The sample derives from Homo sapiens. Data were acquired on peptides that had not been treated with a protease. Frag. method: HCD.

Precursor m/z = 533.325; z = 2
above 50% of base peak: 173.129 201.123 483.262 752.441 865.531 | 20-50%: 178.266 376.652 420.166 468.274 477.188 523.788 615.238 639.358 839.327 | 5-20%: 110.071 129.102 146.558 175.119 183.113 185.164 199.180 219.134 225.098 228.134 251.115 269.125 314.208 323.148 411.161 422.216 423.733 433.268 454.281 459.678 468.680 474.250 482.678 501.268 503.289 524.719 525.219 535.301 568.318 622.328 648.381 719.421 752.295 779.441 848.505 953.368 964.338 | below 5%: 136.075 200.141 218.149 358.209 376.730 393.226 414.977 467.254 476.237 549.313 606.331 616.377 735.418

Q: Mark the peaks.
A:
y2 +AK: 218.149
y4 +HV: 454.281
y5 +N: 568.318
y6 +A: 639.358
y7 +L: 752.441
y7++: 376.730
y8 +I: 865.531
y8++: 433.268
b2 +TV: 201.123
b3 +I: 314.208
b8: 848.505
y1-H2O: 129.102
y2-H2O: 200.141
y6-NH3: 622.328
y7-NH3: 735.418
b2-H2O: 183.113
a2: 173.129
ANH internal: 323.148
ANHV internal: 422.216
H immonium: 110.071

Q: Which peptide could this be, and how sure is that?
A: TVILANHVAK, confident

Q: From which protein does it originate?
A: DNA replication licensing factor MCM2 (MCM2, P49736), residues 437 to 446.

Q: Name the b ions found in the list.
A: b2, b3 and b8.